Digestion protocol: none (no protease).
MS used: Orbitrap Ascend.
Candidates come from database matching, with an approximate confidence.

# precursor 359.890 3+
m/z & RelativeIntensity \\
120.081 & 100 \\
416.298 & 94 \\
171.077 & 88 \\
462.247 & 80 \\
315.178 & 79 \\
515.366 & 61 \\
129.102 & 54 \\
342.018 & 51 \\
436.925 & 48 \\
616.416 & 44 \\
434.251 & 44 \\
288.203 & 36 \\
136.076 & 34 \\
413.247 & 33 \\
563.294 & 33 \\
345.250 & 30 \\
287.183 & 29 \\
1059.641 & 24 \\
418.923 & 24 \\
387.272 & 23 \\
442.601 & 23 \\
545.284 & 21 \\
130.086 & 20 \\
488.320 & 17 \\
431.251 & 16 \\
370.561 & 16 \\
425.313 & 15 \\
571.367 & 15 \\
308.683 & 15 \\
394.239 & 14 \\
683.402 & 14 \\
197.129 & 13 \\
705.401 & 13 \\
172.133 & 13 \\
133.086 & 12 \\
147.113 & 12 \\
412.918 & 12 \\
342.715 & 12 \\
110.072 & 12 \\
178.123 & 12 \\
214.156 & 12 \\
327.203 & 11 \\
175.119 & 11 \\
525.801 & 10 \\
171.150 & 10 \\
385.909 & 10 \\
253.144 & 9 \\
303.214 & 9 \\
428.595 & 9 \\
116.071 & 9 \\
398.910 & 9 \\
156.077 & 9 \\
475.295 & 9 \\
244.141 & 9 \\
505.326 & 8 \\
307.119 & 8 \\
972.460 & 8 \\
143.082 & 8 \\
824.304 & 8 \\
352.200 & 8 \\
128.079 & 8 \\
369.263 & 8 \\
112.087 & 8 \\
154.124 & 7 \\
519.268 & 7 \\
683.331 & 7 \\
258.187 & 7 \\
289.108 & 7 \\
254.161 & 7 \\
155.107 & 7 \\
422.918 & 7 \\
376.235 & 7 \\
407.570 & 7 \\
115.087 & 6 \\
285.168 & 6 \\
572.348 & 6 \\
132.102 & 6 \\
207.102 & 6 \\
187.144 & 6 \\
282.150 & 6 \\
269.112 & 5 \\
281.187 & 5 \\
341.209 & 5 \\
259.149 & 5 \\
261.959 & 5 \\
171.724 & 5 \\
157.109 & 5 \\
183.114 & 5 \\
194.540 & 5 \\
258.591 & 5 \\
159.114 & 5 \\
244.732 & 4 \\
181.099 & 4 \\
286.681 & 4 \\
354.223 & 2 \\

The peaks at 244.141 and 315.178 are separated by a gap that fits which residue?
Measured gap 71.037 versus residue mass 71.037: a match to alanine (A).

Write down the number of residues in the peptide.
Residues: 9.

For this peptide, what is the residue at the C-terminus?
Lysine (K).

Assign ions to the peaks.
immonium R-NH3 at 112.087, immonium F at 120.081, y(1)-H2O at 129.102, y(1)-NH3 at 130.086, y(1) at 147.113, b(2) at 244.141, y(4)^2 at 258.187, b(5)^2 at 282.150, a(3) at 287.183, y(2) at 303.214, b(3) at 315.178, int(VIR) at 369.263, y(3) at 416.298, a(4) at 434.251, b(4) at 462.247, y(4) at 515.366, b(5)-H2O at 545.284, b(5) at 563.294, y(5) at 616.416

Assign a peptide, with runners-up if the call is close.
RSAFTVIRK - 99%

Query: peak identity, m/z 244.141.
It is b(2) at m/z 244.141: the first 2 residues (RS), charge 1+.

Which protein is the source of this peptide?
Calcium-activated chloride channel regulator 1 (CLCA1, A8K7I4), residues 390 to 398.

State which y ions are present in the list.
y1, y2, y3, y4 and y5.